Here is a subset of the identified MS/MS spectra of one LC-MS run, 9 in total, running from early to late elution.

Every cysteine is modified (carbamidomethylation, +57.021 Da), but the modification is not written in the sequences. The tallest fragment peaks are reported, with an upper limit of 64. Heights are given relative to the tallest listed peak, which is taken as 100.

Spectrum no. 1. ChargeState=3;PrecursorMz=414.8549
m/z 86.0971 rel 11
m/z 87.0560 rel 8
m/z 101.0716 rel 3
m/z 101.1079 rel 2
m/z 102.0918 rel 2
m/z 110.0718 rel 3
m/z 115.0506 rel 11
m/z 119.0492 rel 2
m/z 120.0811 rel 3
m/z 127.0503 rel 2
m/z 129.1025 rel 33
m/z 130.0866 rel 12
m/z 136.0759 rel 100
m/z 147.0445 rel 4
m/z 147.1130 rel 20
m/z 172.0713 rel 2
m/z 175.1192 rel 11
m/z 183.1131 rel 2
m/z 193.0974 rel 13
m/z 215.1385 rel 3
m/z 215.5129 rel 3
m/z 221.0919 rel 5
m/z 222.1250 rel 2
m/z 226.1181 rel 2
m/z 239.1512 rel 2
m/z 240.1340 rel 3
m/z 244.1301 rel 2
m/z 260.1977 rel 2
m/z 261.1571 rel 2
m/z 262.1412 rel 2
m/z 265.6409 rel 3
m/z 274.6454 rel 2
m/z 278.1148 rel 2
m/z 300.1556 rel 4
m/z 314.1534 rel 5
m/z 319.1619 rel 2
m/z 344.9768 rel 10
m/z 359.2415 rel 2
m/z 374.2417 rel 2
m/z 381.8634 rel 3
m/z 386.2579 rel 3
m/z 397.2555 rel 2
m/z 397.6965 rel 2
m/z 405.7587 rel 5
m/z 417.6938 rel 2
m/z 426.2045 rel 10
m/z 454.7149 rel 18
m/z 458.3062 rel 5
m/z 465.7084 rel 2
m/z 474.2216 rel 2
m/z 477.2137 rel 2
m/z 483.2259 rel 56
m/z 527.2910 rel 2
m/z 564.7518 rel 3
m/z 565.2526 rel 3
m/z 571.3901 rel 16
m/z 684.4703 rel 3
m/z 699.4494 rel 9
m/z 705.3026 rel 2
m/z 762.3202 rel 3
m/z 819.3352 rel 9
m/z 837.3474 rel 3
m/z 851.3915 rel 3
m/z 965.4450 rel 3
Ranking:
1) GGYGGGGDRFGDK (very high)
Elemental formula: C52H75N17O19
Monoisotopic mass: 1241.5425 Da
Share of listed intensity explained: 67%
Interpreted peaks:
a2: 87.0560
imm. K: 101.1079
b2: 115.0506
imm. F: 120.0811
y1-18: 129.1025
y1-17: 130.0866
imm. Y: 136.0759
y1: 147.1130
internal-GGG: 172.0713
internal-GY-28: 193.0974
internal-GY: 221.0919
y2-18: 244.1301
y2: 262.1412
b3: 278.1148
y3: 319.1619
y7^2: 397.6965
y8-17^2: 417.6938
y8^2: 426.2045
y9^2: 454.7149
y10-18^2: 474.2216
y10^2: 483.2259
y11^2: 564.7518
y11^2 iso1: 565.2526
y10: 965.4450

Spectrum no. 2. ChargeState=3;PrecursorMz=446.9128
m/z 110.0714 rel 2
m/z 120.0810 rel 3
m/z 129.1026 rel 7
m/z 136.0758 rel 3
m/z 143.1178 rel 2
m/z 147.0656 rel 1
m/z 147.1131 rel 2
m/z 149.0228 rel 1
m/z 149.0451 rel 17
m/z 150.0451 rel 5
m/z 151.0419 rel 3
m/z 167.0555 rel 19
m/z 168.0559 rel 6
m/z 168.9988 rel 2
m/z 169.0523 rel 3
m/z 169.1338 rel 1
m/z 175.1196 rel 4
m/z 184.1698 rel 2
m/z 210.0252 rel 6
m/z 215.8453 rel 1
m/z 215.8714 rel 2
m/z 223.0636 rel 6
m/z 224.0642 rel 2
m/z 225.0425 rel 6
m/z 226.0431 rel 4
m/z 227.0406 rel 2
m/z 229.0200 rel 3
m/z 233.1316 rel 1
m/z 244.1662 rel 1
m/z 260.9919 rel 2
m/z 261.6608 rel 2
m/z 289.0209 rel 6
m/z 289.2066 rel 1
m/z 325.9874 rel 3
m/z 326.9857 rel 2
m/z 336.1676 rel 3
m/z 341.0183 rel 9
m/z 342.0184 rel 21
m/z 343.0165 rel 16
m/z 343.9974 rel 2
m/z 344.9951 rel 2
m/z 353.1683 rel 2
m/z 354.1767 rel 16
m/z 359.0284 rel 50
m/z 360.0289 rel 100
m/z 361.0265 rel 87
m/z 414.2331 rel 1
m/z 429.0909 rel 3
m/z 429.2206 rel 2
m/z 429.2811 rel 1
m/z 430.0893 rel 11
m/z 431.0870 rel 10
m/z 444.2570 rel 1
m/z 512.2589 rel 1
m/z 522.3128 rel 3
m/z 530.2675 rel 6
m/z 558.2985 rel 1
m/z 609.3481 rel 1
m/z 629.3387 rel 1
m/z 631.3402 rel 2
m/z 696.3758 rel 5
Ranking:
1) RTGNTLSSPLHR (high)
Elemental formula: C55H95N21O18
Monoisotopic mass: 1337.7164 Da
Share of listed intensity explained: 5%
Interpreted peaks:
imm. H: 110.0714
y1: 175.1196
y4^2: 261.6608
b4: 429.2206
b5-18: 512.2589
y4: 522.3128
b5: 530.2675
y5: 609.3481
y6: 696.3758

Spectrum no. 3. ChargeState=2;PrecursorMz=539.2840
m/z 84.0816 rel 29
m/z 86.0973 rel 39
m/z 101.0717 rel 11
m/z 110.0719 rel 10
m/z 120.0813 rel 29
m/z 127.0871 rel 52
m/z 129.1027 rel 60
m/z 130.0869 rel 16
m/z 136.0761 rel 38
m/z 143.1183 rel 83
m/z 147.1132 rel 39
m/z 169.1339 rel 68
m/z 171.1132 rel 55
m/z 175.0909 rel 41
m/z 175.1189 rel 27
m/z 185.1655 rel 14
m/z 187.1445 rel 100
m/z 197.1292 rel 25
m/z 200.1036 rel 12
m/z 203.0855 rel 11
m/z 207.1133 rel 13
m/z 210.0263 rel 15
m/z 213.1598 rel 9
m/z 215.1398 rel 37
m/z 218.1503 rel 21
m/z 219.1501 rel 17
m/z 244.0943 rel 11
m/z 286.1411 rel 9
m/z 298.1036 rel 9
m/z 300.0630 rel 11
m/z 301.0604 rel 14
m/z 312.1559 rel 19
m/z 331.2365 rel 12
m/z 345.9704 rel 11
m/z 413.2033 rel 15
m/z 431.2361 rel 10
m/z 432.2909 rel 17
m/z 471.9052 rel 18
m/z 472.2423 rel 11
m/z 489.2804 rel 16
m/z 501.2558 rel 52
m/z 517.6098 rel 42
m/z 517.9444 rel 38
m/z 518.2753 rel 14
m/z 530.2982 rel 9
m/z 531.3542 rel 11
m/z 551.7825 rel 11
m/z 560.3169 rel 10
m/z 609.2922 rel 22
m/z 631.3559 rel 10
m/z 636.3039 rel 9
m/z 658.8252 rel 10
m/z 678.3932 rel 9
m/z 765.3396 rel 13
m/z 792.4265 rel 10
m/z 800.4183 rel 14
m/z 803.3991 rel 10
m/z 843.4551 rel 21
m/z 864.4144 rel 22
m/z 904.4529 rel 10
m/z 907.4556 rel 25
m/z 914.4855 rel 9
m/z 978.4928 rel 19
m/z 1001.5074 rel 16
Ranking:
1) VADNM[+15.9949]VTLAK (very high)
Elemental formula: C45H80N12O16S
Monoisotopic mass: 1076.5536 Da
Share of listed intensity explained: 31%
Interpreted peaks:
imm. K-17: 84.0816
imm. L/I: 86.0973
y1-18: 129.1027
y1-17: 130.0869
a2: 143.1183
y1: 147.1132
b2: 171.1132
y2: 218.1503
b3: 286.1411
y3: 331.2365
y5: 531.3542
y6: 678.3932
y7: 792.4265
y8-64: 843.4551
y8: 907.4556
y9: 978.4928

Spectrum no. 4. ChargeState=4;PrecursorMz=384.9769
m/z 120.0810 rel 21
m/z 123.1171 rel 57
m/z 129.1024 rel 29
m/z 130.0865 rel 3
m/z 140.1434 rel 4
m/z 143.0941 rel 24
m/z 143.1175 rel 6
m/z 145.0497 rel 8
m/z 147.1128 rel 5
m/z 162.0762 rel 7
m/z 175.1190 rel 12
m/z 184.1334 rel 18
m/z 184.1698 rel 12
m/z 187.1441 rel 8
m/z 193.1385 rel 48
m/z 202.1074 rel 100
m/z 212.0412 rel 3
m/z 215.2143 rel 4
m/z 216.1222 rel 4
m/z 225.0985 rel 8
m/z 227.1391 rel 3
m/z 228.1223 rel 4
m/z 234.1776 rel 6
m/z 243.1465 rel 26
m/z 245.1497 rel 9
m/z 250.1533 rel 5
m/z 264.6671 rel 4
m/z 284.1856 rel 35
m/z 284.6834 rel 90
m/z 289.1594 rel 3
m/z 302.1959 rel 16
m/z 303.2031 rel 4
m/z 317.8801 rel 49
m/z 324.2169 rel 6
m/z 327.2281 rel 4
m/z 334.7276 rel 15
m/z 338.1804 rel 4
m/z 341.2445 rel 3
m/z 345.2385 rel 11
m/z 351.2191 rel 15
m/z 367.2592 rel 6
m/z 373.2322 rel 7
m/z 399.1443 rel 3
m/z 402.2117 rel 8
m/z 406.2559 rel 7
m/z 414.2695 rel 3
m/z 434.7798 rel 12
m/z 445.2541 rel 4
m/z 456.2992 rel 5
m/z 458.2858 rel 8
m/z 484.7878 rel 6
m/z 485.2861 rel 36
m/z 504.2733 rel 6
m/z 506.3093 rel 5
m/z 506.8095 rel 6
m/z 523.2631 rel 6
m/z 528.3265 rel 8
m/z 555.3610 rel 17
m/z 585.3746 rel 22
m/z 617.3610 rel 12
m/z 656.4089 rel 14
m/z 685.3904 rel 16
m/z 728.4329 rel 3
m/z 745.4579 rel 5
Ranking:
1) SHLQGVGLKLETVR (high)
Elemental formula: C67H117N21O20
Monoisotopic mass: 1535.8784 Da
Share of listed intensity explained: 8%
Interpreted peaks:
y1: 175.1190
b2: 225.0985
b3: 338.1804
y6^2: 373.2322
y8^2: 458.2858
y4: 504.2733
b5: 523.2631
y5: 617.3610
y6-17: 728.4329
y6: 745.4579

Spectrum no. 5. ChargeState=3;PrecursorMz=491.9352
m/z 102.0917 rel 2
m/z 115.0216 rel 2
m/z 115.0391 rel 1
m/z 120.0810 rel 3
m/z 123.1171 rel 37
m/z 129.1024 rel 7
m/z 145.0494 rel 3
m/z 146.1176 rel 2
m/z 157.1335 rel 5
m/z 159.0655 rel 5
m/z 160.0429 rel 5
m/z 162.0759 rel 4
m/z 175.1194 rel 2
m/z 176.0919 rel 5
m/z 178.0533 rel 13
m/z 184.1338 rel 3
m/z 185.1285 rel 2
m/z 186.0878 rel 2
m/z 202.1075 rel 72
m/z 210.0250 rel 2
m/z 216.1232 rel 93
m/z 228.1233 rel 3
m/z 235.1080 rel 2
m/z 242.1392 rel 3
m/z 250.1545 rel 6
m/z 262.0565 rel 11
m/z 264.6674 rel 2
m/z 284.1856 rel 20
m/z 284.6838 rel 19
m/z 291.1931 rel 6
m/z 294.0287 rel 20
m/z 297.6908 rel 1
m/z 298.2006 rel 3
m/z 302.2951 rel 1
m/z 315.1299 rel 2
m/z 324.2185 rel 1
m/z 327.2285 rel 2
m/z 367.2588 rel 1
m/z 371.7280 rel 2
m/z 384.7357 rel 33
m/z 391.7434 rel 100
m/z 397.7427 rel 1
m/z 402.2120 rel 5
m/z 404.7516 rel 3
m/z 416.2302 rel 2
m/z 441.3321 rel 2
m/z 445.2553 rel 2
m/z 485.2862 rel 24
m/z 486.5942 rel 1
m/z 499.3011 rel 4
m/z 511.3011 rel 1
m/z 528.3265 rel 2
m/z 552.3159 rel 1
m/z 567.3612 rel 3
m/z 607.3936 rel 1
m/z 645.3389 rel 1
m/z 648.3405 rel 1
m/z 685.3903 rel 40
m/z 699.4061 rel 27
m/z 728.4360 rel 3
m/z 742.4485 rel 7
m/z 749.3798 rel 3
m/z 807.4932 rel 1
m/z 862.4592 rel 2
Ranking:
1) ALGQEILTDETKR (high)
Elemental formula: C62H108N18O23
Monoisotopic mass: 1472.7835 Da
Share of listed intensity explained: 2%
Interpreted peaks:
a2: 157.1335
y1: 175.1194
b2: 185.1285
y11^2: 645.3389
y6: 749.3798
y7: 862.4592

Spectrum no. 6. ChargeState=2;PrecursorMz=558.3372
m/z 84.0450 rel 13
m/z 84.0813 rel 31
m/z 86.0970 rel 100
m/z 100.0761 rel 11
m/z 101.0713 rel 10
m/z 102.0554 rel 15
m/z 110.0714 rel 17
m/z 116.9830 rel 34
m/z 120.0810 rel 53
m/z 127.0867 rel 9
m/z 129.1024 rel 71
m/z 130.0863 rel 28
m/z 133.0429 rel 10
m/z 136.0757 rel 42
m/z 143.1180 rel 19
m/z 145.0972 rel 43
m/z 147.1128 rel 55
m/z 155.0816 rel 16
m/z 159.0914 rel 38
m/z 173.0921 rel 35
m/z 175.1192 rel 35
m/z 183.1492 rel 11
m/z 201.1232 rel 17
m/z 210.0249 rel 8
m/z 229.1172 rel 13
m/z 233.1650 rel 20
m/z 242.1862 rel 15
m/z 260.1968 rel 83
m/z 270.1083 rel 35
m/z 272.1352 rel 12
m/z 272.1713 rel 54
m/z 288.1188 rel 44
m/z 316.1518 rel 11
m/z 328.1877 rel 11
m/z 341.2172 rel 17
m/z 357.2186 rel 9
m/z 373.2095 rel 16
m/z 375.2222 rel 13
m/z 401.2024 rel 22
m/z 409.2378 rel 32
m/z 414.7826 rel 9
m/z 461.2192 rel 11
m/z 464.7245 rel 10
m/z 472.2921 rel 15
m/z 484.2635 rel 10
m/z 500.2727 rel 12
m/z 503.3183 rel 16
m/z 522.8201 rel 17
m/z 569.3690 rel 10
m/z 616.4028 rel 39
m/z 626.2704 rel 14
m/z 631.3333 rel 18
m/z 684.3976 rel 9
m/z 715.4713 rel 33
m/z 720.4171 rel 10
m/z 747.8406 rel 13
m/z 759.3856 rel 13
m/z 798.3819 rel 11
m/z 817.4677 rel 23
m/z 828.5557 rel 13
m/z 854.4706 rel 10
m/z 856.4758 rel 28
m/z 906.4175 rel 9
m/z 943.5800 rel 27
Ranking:
1) ATDLVLKDLK (very high)
Elemental formula: C50H90N12O16
Monoisotopic mass: 1114.6598 Da
Share of listed intensity explained: 57%
Interpreted peaks:
imm. K-17: 84.0813
imm. L/I: 86.0970
y1-18: 129.1024
y1-17: 130.0863
a2: 145.0972
y1: 147.1128
b2-18: 155.0816
b2: 173.0921
internal-DL-28: 201.1232
internal-DL: 229.1172
y2-18: 242.1862
y2: 260.1968
b3-18: 270.1083
b3: 288.1188
internal-DLV: 328.1877
a4: 373.2095
y3: 375.2222
b4: 401.2024
y7^2: 414.7826
y8^2: 472.2921
b5: 500.2727
y4: 503.3183
y9^2: 522.8201
y5: 616.4028
y6: 715.4713
y7: 828.5557
b8: 856.4758
y8: 943.5800

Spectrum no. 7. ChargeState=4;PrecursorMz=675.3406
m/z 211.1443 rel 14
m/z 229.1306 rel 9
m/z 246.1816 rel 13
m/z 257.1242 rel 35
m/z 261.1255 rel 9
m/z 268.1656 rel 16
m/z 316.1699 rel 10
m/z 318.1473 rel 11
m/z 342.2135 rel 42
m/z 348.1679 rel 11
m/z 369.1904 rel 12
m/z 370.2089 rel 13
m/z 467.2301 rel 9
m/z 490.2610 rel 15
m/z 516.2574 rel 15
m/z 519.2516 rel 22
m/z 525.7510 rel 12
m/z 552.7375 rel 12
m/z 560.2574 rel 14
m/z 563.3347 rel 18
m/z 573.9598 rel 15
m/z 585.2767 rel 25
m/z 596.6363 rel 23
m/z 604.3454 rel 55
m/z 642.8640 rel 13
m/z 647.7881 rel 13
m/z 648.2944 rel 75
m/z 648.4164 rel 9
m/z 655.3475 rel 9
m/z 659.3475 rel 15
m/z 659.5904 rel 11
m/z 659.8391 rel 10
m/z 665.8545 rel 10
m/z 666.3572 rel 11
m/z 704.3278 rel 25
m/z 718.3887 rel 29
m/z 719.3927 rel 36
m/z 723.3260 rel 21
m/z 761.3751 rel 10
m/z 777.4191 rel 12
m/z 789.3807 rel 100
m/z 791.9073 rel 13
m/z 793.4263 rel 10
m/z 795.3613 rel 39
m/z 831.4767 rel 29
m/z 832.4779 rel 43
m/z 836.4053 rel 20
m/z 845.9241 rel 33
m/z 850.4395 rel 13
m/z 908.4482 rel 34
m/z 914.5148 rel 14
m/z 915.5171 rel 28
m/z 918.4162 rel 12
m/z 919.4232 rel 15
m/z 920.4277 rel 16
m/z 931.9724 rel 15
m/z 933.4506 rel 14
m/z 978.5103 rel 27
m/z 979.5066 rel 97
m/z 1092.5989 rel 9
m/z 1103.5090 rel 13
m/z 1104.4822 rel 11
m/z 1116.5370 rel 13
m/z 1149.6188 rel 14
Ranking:
1) RQAM[+15.9949]GYIYDKQLVHALFESGAER (high)
Elemental formula: C119H184N34O36S
Monoisotopic mass: 2697.3333 Da
Share of listed intensity explained: 29%
Interpreted peaks:
y5: 519.2516
b5: 560.2574
b14^3: 573.9598
y6: 648.2944
y17^3: 659.3475
b6: 723.3260
b13^2: 791.9073
y7: 795.3613
b7: 836.4053
y15^2: 850.4395
y8: 908.4482
y16^2: 931.9724
y17-18^2: 979.5066
y10: 1116.5370

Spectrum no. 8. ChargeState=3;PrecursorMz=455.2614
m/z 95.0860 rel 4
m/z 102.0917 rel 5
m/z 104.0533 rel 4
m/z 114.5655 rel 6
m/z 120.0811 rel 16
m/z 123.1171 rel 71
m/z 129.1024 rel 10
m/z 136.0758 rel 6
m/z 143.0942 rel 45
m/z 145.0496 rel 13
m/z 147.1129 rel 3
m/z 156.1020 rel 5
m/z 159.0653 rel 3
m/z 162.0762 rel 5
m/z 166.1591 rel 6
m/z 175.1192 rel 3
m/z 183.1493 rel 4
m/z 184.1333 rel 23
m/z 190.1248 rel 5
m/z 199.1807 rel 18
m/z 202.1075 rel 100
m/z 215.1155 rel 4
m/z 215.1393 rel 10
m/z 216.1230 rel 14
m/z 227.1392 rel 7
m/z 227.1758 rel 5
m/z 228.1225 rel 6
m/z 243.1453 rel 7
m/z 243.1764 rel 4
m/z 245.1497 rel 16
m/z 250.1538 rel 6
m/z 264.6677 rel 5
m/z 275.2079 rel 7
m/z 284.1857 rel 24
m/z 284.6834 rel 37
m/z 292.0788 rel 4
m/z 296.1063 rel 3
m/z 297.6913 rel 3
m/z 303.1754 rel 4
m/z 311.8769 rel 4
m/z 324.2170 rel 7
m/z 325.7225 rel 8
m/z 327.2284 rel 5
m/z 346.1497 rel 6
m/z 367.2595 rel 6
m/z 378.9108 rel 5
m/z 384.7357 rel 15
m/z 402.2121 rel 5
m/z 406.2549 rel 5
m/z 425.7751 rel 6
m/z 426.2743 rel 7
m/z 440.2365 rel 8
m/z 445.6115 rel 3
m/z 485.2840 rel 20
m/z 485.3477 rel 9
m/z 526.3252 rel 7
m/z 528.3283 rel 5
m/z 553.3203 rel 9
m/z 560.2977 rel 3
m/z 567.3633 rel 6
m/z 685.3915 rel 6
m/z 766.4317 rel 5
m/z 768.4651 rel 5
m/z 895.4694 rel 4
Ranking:
1) LLELENVLHQR (high)
Elemental formula: C60H102N18O18
Monoisotopic mass: 1362.7619 Da
Share of listed intensity explained: 8%
Interpreted peaks:
y1: 175.1192
a2: 199.1807
b2: 227.1758
y2: 303.1754
y3: 440.2365
y4: 553.3203
y9-18^2: 560.2977
y6: 766.4317
y7: 895.4694

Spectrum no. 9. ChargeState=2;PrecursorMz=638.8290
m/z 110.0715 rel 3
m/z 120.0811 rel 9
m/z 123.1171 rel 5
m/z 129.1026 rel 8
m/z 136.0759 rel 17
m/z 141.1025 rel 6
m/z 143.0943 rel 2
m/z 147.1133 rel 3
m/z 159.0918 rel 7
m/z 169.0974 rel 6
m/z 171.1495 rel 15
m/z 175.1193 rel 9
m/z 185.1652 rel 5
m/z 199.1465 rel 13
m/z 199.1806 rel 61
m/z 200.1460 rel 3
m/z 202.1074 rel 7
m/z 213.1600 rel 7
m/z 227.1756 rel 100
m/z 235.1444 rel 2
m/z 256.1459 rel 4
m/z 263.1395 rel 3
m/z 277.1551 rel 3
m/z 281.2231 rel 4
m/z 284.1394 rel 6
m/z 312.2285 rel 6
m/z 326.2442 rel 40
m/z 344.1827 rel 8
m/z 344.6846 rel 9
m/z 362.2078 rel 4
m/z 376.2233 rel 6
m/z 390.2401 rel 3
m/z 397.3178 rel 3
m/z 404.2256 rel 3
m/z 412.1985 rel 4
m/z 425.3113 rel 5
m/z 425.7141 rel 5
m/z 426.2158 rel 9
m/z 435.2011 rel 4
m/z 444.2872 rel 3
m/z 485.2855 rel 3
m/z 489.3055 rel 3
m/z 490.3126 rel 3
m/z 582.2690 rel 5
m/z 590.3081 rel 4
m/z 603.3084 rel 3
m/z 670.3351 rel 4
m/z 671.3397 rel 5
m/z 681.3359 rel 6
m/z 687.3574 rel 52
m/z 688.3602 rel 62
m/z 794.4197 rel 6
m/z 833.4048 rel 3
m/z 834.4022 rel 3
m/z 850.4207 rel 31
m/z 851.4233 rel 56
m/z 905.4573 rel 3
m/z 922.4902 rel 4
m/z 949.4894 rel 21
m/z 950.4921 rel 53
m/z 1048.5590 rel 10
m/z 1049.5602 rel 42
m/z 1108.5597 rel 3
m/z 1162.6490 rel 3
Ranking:
1) APWQIVFGCAK (high)
Elemental formula: C60H89N15O14S
Monoisotopic mass: 1275.6434 Da
Share of listed intensity explained: 9%
Interpreted peaks:
imm. F: 120.0811
y1-18: 129.1026
a2: 141.1025
y1: 147.1133
imm. W: 159.0918
b2: 169.0974
y4: 435.2011
y5: 582.2690
y10^2: 603.3084
y6: 681.3359
y7: 794.4197
y8-17: 905.4573
y8: 922.4902
y9: 1108.5597
Probably co-isolated: LLVVYPWTQR, charge 2, m/z 637.87; its peaks: y1 175.1193, b2 227.1756, b3 326.2442, y3 404.2256, b4 425.3113, y5 687.3574, y6 850.4207, y7 949.4894, y8 1048.5590

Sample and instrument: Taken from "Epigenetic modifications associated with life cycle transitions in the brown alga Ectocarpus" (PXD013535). Sample origin: Ectocarpus siliculosus. Conditions of this sample: strain: Ec32; material: histones from isolated nuclei; extract: acid-extracted histones, SDS-PAGE gel band, protease digest. Digestion: trypsin. Mass spectrometer: Q Exactive HF-X. Fragmentation method: HCD.